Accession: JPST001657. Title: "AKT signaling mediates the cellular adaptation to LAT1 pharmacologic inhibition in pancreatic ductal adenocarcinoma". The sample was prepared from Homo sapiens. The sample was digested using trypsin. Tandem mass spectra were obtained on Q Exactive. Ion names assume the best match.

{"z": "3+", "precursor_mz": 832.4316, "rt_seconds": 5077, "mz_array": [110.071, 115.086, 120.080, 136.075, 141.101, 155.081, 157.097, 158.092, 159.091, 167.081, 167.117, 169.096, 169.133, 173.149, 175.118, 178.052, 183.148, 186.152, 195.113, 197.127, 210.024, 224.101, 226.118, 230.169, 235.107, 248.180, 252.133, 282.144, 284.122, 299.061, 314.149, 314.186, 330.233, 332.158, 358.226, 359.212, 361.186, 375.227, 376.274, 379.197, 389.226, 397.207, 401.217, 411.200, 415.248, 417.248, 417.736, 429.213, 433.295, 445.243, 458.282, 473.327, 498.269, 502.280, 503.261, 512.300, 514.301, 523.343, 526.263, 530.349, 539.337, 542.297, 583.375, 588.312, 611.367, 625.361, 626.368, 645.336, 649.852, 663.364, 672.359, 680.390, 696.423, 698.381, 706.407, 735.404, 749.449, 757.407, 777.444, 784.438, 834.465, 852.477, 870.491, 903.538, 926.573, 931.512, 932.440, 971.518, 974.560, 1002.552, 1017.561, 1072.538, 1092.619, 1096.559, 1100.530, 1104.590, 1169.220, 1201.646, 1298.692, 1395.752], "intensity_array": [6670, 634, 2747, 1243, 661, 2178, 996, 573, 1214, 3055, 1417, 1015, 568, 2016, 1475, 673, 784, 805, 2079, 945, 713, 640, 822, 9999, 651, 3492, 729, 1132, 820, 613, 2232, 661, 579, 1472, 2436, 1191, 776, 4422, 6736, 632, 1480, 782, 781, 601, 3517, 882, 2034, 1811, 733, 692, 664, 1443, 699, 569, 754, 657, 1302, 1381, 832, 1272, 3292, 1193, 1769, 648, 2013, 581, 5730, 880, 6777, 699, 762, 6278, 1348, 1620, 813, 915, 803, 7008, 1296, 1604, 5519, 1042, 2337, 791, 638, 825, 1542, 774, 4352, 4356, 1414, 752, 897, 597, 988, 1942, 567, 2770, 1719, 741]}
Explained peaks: 230.17 tag ion, 757.41 y4, 649.85 y9²⁺, 376.27 y1, 680.39 b5-H3PO4, 626.37 y3, 834.47 b7-H3PO4, 1002.55 b9-H3PO4, 415.25 b2, 539.34 y2, 1201.65 y8, 120.08 imm F, 358.23 b1, 870.49 y5, 314.15 internal-PSF-H2O, 155.08 internal-GP, 195.11 internal-PP, 611.37 b4, 1104.59 y7, 429.21 internal-PPSF, 583.38 a4, 1298.69 y9, 698.38 y10²⁺, 932.44 b7, 332.16 internal-PSF, 167.12 internal-PP-CO, 1017.56 y6, 777.44 b6-H3PO4, 136.08 imm Y, 542.30 internal-PPSFI, 282.14 internal-PPS, 852.48 y5-H2O, 169.10 internal-PA, 1100.53 b9, 197.13 internal-PV, 526.26 internal-PPPSF, 931.51 b8-H3PO4, 226.12 internal-GPA, 1072.54 a9, 1395.75 y10, 252.13 internal-PGP, 445.24 internal-PSFI, 141.10 internal-PA-CO, 512.30 b3, 235.11 internal-SF, 379.20 internal-PPPS, 330.23 a1, 169.13 internal-PV-CO
Top hit: (tmt)-QGPVS(ph)PGPAPPPSFIMSYK(tmt) (confidence 99%)
Modified residues: a TMT 6/10/11-plex tag on the N-terminus, phosphorylation on S5 and a TMT 6/10/11-plex tag on K19; Elemental formula: C107[13C]8H178N23[15N]2O32PS; Mass error: -0.3 ppm; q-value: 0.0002; Protein: Lysine-specific demethylase 5A (KDM5A, P29375); Residues: 1662-1680; Species: Homo sapiens; Measured neutral mass: 2494.273 Da